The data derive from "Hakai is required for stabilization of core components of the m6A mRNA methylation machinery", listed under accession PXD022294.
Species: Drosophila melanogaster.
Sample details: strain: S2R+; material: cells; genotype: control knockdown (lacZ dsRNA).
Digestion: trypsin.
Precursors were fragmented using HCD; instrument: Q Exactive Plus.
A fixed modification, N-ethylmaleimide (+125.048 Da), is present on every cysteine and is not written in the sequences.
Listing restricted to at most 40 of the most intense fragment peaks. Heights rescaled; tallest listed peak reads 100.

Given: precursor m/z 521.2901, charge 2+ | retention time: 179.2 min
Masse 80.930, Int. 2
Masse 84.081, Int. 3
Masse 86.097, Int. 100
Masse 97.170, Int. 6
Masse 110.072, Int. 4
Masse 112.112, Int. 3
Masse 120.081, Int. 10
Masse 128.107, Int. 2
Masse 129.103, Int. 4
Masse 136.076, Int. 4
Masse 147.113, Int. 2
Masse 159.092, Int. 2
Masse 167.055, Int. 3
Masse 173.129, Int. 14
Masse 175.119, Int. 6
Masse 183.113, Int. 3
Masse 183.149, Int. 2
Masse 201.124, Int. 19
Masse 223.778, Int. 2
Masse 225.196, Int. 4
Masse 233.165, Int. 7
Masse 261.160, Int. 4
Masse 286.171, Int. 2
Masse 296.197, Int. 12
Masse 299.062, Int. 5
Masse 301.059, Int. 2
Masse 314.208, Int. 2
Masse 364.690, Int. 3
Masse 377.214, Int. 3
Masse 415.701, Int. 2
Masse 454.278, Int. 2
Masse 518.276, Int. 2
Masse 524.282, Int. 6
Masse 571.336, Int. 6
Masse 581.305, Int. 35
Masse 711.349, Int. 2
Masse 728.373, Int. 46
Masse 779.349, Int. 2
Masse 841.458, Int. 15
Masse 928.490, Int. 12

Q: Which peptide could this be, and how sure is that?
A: LSIFGFTTR
Conf.: 0.99
Alternatives: nothing close

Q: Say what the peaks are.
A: 175.119 y1; 377.214 y3; 524.282 y4; 581.305 y5; 728.373 y6; 364.690 y6 2+; 841.458 y7; 928.490 y8; 201.124 b2; 314.208 b3; 711.349 y6-NH3; 183.113 b2-H2O; 296.197 b3-H2O; 173.129 a2; 233.165 int. IF-CO; 261.160 int. IF; 86.097 imm L/I; 120.081 imm F

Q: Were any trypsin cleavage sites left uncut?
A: There are none.

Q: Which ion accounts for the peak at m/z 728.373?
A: The ion at m/z 728.373 is y6, corresponding to the last 6 residues (FGFTTR), charge 1+.